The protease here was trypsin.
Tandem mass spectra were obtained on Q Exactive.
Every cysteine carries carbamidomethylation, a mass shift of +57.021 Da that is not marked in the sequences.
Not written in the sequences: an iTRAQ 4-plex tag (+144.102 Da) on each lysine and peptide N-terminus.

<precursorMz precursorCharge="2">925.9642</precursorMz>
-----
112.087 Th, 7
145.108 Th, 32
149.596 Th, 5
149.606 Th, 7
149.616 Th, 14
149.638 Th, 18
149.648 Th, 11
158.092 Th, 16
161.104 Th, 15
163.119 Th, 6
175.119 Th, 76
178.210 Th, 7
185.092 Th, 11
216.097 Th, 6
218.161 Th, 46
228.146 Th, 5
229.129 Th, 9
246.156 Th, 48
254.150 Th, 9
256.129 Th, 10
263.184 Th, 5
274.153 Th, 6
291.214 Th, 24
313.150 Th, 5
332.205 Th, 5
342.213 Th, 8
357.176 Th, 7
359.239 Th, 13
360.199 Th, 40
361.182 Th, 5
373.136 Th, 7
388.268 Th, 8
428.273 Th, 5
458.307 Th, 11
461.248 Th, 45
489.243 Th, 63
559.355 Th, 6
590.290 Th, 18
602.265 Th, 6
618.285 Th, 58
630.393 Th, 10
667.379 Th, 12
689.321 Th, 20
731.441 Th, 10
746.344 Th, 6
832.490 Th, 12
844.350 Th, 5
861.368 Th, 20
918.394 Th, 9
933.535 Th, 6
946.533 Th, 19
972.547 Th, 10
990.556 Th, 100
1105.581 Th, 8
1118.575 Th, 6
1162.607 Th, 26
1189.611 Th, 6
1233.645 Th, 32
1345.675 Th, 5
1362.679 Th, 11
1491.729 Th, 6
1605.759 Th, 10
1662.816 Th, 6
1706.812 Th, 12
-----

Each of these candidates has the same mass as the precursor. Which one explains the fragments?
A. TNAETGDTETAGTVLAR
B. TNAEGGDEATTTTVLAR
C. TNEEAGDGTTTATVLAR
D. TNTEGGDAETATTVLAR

The answer is TNEEAGDGTTTATVLAR, option C.

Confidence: 99%
Assignments:
imm(R-NH3)	112.087
whole tag	145.108
y1-NH3	158.092
y1	175.119
a1	218.161
y2-H2O	228.146
y2-NH3	229.129
b1	246.156
a2	332.205
y3-NH3	342.213
y3	359.239
b2	360.199
internal NEE	373.136
y4	458.307
a3	461.248
b3	489.243
y5	559.355
a4	590.290
b4	618.285
y6	630.393
b5	689.321
y7	731.441
b6	746.344
y8	832.490
b7-NH3	844.350
b7	861.368
b8	918.394
y9	933.535
y10-H2O	972.547
y10	990.556
y11	1105.581
y12	1162.607
y13	1233.645
y14	1362.679
y15	1491.729
b15	1605.759